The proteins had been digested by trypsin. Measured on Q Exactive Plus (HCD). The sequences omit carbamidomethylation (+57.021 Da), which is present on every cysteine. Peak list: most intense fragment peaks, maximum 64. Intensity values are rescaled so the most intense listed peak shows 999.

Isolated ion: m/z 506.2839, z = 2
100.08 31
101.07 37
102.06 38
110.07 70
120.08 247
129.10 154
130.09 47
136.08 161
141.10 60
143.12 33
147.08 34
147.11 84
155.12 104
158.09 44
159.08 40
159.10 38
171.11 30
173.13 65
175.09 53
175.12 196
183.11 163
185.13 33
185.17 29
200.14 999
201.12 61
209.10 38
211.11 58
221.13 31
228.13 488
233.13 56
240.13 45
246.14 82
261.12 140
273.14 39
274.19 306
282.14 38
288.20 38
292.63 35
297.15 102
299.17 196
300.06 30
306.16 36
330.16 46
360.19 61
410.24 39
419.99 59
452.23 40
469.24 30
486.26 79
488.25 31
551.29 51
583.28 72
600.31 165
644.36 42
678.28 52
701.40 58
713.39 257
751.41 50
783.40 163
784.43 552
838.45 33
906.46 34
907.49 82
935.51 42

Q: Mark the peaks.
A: 175.12 y1, 274.19 y2, 486.26 y4, 600.31 y5, 713.39 y6, 784.43 y7, 228.13 b2, 299.17 b3, 158.09 y1-NH3, 469.24 y4-NH3, 583.28 y5-NH3, 211.11 b2-NH3, 282.14 b3-NH3, 200.14 a2, 185.13 internal LA

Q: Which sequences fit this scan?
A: NLAINPDVR
Posterior probability: 0.99
Alternative assignments: none

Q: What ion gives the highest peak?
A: mz=200.14; ion=a2; description=the first 2 residues (NL), charge 1+, minus CO

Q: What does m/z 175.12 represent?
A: m/z 175.12 corresponds to y1, i.e. the last residue (R), charge 1+.

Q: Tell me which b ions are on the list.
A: b2 and b3.